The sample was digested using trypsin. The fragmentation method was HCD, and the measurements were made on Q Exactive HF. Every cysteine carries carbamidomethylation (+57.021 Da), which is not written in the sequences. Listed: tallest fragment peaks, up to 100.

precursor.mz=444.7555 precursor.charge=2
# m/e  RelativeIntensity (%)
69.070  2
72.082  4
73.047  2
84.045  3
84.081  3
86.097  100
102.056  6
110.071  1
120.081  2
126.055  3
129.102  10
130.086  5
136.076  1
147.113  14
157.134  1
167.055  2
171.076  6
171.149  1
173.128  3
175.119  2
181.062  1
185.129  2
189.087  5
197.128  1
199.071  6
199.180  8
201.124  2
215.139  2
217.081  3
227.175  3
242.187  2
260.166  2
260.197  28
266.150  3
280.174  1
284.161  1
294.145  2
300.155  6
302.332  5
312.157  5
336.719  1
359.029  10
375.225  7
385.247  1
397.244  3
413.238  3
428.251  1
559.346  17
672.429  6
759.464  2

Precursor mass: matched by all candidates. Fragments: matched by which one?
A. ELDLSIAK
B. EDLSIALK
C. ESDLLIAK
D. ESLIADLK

(D)

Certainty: confident, 99%
Matched peaks: 84.045 Imm-E-H2O, 84.081 Imm-K-NH3, 86.097 Imm-L/I, 102.056 a1+, 129.102 y1-H2O+, 130.086 y1-NH3+, 147.113 y1+, 157.134 int. IA-CO, 173.128 int. SL-CO, 185.129 int. IA, 189.087 a2+, 199.071 b2-H2O+, 199.180 int. LI-CO, 201.124 int. SL, 217.081 b2+, 227.175 int. LI, 242.187 y2-H2O+, 260.197 y2+, 280.174 y5++, 300.155 int. IAD, 312.157 b3-H2O+, 336.719 y6++, 375.225 y3+, 385.247 int. SLIA, 413.238 int. LIAD, 428.251 y4-H2O+, 559.346 y5+, 672.429 y6+, 759.464 y7+